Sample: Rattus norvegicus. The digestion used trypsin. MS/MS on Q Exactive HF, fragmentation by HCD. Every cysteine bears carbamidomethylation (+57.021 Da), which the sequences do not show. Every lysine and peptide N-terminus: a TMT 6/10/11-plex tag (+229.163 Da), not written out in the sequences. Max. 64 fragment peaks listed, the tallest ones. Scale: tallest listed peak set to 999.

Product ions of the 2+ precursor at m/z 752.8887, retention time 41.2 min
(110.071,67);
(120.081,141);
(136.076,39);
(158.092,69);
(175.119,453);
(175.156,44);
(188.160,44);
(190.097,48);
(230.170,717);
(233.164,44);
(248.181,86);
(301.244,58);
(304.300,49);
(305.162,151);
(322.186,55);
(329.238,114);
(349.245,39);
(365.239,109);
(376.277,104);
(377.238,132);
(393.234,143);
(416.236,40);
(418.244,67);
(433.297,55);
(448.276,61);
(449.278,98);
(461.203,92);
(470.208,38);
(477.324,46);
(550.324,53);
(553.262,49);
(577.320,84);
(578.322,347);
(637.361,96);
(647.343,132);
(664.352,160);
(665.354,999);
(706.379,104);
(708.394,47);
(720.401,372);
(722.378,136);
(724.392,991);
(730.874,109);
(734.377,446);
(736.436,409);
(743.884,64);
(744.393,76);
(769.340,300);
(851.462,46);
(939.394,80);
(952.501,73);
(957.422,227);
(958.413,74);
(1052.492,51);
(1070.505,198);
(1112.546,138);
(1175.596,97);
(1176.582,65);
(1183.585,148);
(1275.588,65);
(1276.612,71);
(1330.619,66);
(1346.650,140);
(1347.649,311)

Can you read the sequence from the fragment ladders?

The precursor m/z of 752.8887 at charge 2+ translates to a neutral mass of 1503.763 Da.

With water plus a proton (19.018) as the starting point, the y ladder from the C-terminus reads:
y1 175.119: +156.101 = R
y2 322.186: +147.067 = F
y(n) 736.436: +414.250 = an unassigned stretch
y(n) 851.462: +115.026 = D
y(n) 952.501: +101.039 = T
y(n) 1112.546: +160.045 = C(+57.02)
Whole peptide (MH+) minus the last y ion: 392.22 = Y with the terminal +229.16

Beginning at a proton (1.007), read the b ions from the N-terminus:
b1 393.234: +392.227 = Y with the terminal +229.16
b2 553.262: +160.028 = C(+57.02)
b4 769.340: +216.078 = tentatively D + T, or E + S, order unknown
b6 957.422: +188.082 = tentatively S + T, order unknown
b7 1070.505: +113.083 = L/I
b8 1183.585: +113.080 = L/I
Last b ion to whole peptide (MH+, less water): 303.17 = tentatively F + R, order unknown

The steps fix YCTD<188.082>LLFR, where a mass stands for residues that they leave open. L stands for leucine or isoleucine, which have the same mass.

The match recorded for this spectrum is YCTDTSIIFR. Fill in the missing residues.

TS accounts for the 188.082 gap (calc. 188.080).
Total: 1503.759 Da calculated, 1503.763 Da from the precursor.

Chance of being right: 99%
Fragment annotation:
- 120.081: F immonium
- 136.076: Y immonium
- 158.092: y1-NH3
- 175.119: y1
- 230.170: tag ion
- 305.162: y2-NH3
- 322.186: y2
- 365.239: a1
- 393.234: b1
- 418.244: y3-NH3
- 553.262: b2
- 736.436: y6
- 743.884: prec-H2O^2+
- 744.393: prec-H2O^2+ iso1
- 769.340: b4
- 851.462: y7
- 952.501: y8
- 957.422: b6
- 1052.492: b7-H2O
- 1070.505: b7
- 1112.546: y9
- 1183.585: b8